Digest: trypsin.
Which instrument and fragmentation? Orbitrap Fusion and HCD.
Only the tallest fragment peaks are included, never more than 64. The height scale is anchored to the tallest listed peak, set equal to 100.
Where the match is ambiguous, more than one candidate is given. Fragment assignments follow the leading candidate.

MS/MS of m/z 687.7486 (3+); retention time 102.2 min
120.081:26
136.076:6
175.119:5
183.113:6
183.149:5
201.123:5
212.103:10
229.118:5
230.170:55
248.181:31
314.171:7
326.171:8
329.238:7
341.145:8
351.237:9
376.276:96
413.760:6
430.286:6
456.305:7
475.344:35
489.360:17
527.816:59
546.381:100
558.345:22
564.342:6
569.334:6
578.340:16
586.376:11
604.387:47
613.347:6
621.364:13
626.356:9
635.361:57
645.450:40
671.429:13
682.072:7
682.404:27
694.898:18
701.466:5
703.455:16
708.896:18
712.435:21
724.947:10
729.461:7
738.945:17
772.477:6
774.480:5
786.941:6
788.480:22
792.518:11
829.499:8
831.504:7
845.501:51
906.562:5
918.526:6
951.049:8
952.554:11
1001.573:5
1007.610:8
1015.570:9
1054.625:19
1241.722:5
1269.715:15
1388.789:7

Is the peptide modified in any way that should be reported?
Yes - a TMT 6/10/11-plex tag on the N-terminus and a TMT 6/10/11-plex tag on K14.

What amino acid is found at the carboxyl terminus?
Lysine [K].

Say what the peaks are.
y1 at 376.276, y2 at 489.360, y3 at 546.381, y4 at 645.450, y5 at 792.518, y6 at 906.562, y7 at 1007.610, b4 at 729.461, b5++ at 413.760, b7 at 1054.625, b7++ at 527.816, b8++ at 578.340, b9 at 1269.715, b9++ at 635.361, b10++ at 708.896, b12++ at 786.941, b4-NH3 at 712.435, b8-H2O++ at 569.334, b9-H2O++ at 626.356, a4 at 701.466, a9 at 1241.722, p-NH3+++ at 682.072, int LD-CO at 201.123, int LD at 229.118, int PLD at 326.171, imm. F at 120.081, whole tag at 230.170

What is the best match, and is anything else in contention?
[TMT6plex]-FRPVPLDTNFVGIK[TMT6plex]
Conf.: 99%

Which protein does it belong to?
Obelus (obe, Q9VF56), residues 686 to 699.